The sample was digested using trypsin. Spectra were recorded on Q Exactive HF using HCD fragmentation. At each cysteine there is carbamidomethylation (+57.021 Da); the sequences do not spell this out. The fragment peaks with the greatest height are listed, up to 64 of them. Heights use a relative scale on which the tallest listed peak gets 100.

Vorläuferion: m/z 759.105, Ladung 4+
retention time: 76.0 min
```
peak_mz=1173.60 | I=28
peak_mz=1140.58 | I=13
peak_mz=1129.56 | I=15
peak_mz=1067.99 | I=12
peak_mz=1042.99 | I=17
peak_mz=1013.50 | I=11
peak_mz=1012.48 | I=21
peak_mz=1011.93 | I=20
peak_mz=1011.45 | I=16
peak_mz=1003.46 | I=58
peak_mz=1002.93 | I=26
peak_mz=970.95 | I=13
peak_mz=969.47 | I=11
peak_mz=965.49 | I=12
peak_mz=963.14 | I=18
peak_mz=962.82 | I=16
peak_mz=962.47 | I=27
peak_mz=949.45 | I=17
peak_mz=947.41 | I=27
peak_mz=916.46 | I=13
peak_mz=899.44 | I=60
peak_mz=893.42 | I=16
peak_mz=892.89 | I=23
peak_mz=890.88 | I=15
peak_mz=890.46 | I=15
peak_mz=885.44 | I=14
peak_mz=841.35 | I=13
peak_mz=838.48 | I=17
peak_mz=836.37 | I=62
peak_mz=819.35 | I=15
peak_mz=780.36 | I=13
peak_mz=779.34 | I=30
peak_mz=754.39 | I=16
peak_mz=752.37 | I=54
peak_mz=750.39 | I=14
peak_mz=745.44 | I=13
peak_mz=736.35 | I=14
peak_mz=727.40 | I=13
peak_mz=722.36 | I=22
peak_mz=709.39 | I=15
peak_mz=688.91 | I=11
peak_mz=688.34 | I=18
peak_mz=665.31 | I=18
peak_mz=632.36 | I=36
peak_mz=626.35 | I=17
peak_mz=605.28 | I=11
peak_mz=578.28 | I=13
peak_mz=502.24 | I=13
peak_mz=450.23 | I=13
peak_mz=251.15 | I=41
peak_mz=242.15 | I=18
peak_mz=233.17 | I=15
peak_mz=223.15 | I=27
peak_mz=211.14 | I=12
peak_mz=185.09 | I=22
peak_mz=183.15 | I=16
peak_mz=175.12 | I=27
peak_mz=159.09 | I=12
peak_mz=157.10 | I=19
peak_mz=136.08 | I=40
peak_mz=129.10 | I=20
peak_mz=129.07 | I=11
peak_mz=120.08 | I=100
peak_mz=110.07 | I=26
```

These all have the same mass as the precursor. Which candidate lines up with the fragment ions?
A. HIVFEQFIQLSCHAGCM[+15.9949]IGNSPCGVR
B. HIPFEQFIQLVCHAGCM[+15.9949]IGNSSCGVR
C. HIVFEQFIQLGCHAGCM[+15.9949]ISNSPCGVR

Candidate B.

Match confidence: 99%
What each peak is:
imm. H 110.07
imm. F 120.08
int. AG 129.07
int. GV-CO 129.10
int. GV 157.10
y1 175.12
int. IP-CO 183.15
int. IP 211.14
a2 223.15
int. IQ 242.15
b2 251.15
b7²⁺ 450.23
y5 578.28
y6 665.31
b6 752.37
y7 779.34
y8-NH3 819.35
y8 836.37
y15²⁺ 841.35
y16²⁺ 890.88
b7 899.44
y17²⁺ 947.41
y9 949.45
b16²⁺ 969.47
y18-NH3²⁺ 1002.93
y18²⁺ 1011.45
b17²⁺ 1042.99
y19²⁺ 1067.99
b9 1140.58